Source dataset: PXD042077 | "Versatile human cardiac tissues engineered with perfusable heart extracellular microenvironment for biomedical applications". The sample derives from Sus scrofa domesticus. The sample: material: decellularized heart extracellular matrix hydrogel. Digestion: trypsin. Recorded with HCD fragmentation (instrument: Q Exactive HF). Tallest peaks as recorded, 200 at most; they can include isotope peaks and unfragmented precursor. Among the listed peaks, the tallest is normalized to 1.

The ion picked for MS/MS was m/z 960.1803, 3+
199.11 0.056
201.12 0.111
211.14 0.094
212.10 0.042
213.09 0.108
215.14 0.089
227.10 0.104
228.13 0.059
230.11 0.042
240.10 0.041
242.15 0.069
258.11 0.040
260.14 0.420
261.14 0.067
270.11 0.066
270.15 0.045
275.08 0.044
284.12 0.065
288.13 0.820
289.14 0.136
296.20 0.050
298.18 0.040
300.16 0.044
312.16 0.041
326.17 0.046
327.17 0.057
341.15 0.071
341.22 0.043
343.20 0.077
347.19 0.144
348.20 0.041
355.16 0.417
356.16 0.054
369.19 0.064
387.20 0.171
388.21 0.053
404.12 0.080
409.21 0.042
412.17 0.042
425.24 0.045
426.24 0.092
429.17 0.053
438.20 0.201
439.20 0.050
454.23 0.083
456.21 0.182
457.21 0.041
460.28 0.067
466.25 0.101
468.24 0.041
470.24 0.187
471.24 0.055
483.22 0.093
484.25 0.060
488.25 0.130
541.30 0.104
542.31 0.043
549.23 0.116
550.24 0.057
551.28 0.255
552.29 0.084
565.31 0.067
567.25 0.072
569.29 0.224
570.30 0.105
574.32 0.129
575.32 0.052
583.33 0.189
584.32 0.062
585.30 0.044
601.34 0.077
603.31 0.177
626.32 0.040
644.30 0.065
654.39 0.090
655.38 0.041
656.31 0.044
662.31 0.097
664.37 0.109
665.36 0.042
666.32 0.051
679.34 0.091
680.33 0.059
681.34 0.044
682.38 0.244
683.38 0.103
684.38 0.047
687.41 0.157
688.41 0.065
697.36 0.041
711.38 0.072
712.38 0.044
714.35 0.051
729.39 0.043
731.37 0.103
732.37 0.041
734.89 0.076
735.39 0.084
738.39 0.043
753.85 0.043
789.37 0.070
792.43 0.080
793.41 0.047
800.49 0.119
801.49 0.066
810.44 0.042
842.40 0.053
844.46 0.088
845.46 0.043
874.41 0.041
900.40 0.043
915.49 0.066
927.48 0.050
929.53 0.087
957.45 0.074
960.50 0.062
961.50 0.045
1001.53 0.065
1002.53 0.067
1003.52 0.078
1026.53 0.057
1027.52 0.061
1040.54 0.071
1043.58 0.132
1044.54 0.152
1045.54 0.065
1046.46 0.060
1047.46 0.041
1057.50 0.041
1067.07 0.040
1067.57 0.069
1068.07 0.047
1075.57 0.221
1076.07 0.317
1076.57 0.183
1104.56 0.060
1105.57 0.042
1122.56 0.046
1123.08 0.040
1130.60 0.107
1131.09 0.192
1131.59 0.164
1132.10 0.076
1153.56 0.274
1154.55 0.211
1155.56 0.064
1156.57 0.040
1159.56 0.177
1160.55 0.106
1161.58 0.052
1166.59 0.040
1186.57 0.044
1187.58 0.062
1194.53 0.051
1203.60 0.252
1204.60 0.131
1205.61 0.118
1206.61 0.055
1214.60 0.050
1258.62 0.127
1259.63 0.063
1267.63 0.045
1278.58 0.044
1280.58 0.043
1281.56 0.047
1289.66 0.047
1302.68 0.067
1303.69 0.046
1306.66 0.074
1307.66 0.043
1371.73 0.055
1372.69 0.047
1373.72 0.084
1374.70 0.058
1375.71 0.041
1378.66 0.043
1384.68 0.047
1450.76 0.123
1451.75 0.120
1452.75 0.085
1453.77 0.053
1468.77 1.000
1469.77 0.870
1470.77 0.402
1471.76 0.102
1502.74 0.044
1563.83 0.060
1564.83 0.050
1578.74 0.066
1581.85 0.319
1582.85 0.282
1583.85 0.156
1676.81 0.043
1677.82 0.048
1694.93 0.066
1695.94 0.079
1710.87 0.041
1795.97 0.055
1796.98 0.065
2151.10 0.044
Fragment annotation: 603.31 -> y5, 731.37 -> y6 +Q, 844.46 -> y7 +L, 915.49 -> y8 +A, 1044.54 -> y9 +E, 1159.56 -> y10 +D, 1258.62 -> y11 +V, 1468.77 -> y13 +PL, 734.89 -> y13^2, 1581.85 -> y14 +L, 1694.93 -> y15 +I, 1795.97 -> y16 +T, 1075.57 -> y19^2 +PEQ, 288.13 -> b2 +TW, 387.20 -> b3 +V, 488.25 -> b4 +T, 601.34 -> b5 +L, 729.39 -> b6 +Q, 585.30 -> y5-H2O, 714.35 -> y6-NH3, 1026.53 -> y9-H2O, 1027.52 -> y9-NH3, 1450.76 -> y13-H2O, 1563.83 -> y14-H2O, 1067.07 -> y19-NH3^2, 1130.60 -> y20-H2O^2, 1131.09 -> y20-NH3^2, 369.19 -> b3-H2O, 470.24 -> b4-H2O, 583.33 -> b5-H2O, 711.38 -> b6-H2O, 1166.59 -> b10-H2O, 260.14 -> a2, 199.11 -> internal PE-CO, 201.12 -> internal VT, 211.14 -> internal LP, 212.10 -> internal QT-H2O, 215.14 -> internal TL, 227.10 -> internal PE, 230.11 -> internal QT, 240.10 -> internal EQ-H2O, 242.15 -> internal LQ, 258.11 -> internal EQ, 343.20 -> internal TLQ, 355.16 -> internal QPE, 425.24 -> internal PLVD, 456.21 -> internal PEQT, 468.24 -> internal LQPE, 483.22 -> internal QPEQ, 569.29 -> internal PEQTI, 682.38 -> internal PEQTIL, 261.14 -> a2 13C, 289.14 -> b2 13C, 356.16 -> internal QPE 13C, 388.21 -> b3 13C, 457.21 -> internal PEQT 13C, 471.24 -> b4-H2O 13C, 570.30 -> internal PEQTI 13C, 683.38 -> internal PEQTIL 13C, 712.38 -> b6-H2O 13C, 732.37 -> y6 13C, 735.39 -> y13^2 13C, 845.46 -> y7 13C, 1045.54 -> y9 13C, 1067.57 -> y19-NH3^2 13C, 1068.07 -> y19-NH3^2 13C2, 1076.07 -> y19^2 13C, 1076.57 -> y19^2 13C2, 1131.59 -> y20-NH3^2 13C, 1132.10 -> y20-NH3^2 13C2, 1160.55 -> y10 13C, 1259.63 -> y11 13C, 1469.77 -> y13 13C, 1470.77 -> y13 13C2, 1471.76 -> y13 13C3, 1564.83 -> y14-H2O 13C, 1582.85 -> y14 13C, 1583.85 -> y14 13C2, 1695.94 -> y15 13C, 1796.98 -> y16 13C
Suggested sequence: TWVTLQPEQTILPLVDEALQH[+15.9949]TTTK [25%]